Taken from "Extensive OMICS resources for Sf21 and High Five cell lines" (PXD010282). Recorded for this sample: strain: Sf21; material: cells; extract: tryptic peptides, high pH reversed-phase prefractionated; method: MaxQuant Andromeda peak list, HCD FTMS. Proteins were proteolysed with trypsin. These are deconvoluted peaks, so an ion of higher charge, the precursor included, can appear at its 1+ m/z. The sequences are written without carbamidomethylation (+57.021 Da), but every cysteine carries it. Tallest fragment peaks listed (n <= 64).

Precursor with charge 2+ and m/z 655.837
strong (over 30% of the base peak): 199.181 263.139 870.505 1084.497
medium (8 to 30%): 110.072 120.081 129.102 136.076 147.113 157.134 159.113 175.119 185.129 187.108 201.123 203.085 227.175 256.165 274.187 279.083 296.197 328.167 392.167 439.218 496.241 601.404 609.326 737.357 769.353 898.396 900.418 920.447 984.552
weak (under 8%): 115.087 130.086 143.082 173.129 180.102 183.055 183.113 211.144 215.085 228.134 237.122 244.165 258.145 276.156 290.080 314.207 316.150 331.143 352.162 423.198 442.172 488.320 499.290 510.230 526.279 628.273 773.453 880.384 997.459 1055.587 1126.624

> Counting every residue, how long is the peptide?
Peptide length = 11 residues.

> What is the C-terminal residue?
K = lysine.

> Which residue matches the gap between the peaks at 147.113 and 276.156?
The residue mass of glutamate (E) is 129.043, which matches the gap of 129.043.

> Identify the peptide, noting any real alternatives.
LISVECLGYEK (very high, 99%)

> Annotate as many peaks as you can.
y1-H2O: 129.102
y1-NH3: 130.086
Imm-Y: 136.076
y1: 147.113
a2: 199.181
b2: 227.175
y2-H2O: 258.145
y2: 276.156
b3-H2O: 296.197
b3: 314.207
int(SVE): 316.150
int(CLG): 331.143
y3: 439.218
y4: 496.241
y5: 609.326
y6: 769.353
y7-H2O: 880.384
y7: 898.396
y8: 997.459
y9: 1084.497

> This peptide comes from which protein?
Phosphatidylinositol 4-phosphate 3-kinase C2 domain-containing subunit alpha isoform X1 (LOC118263246, A0A9R0EFQ0, Spodoptera frugiperda), residues 1562 to 1572 (shared; other genes: 1).